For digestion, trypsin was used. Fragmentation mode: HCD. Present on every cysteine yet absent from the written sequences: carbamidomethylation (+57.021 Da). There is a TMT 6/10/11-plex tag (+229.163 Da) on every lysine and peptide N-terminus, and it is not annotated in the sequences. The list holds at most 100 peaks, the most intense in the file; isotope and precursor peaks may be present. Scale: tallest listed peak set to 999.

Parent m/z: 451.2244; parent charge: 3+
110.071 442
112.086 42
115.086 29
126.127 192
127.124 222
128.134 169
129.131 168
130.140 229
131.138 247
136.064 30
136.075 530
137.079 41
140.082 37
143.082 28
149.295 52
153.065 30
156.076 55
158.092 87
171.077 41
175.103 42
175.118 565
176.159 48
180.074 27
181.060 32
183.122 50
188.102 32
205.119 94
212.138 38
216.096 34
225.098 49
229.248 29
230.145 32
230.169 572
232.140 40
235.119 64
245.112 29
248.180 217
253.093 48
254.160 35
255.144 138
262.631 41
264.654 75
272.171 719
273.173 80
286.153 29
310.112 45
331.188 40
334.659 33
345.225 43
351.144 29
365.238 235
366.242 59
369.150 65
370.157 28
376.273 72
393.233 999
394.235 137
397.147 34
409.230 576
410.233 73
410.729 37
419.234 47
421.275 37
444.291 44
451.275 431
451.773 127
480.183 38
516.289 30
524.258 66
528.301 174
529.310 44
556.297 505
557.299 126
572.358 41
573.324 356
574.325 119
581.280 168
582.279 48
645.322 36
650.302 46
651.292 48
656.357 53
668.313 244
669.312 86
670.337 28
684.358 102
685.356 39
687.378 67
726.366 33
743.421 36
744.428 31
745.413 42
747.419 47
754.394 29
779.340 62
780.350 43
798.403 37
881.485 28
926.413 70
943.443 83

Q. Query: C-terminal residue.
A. It is arginine (R).

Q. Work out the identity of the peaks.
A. 175.118 = y1 | 272.171 = y2 | 409.230 = y3 | 205.119 = y3^2 | 524.258 = y4 | 262.631 = y4^2 | 581.280 = y5 | 668.313 = y6 | 334.659 = y6^2 | 393.233 = b1 | 556.297 = b2 | 684.358 = b3 | 943.443 = b6 | 158.092 = y1-17 | 254.160 = y2-18 | 255.144 = y2-17 | 650.302 = y6-18 | 651.292 = y6-17 | 779.340 = y7-17 | 926.413 = b6-17 | 365.238 = a1 | 528.301 = a2 | 656.357 = a3 | 188.102 = int QS-28 | 216.096 = int QS | 225.098 = int DH-28 | 235.119 = int HP | 253.093 = int DH | 310.112 = int GDH | 397.147 = int SGDH | 110.071 = Imm-H | 112.086 = Imm-R-17 | 136.075 = Imm-Y | 230.169 = cleaved tag | 126.127 = tag reporter | 127.124 = tag reporter | 128.134 = tag reporter | 129.131 = tag reporter | 130.140 = tag reporter | 131.138 = tag reporter | 137.079 = Imm-Y M+1 | 273.173 = y2 M+1 | 366.242 = a1 M+1 | 394.235 = b1 M+1 | 410.233 = y3 M+1 | 557.299 = b2 M+1 | 582.279 = y5 M+1 | 669.312 = y6 M+1 | 685.356 = b3 M+1

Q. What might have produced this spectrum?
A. YYQSGDHPR (secure)

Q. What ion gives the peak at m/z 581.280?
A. You are looking at y5 at m/z 581.280, which corresponds to the last 5 residues (GDHPR), charge 1+.

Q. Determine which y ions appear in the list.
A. y1, y2, y3, y4, y5 and y6.

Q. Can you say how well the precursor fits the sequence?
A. Compared with the calculated m/z (451.2246), the error amounts to -0.4 ppm.

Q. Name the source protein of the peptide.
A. Serine/threonine-protein kinase LATS1 (LATS1, O95835, Homo sapiens), residues 861 to 869; the same sequence is also encoded elsewhere (other genes: 1).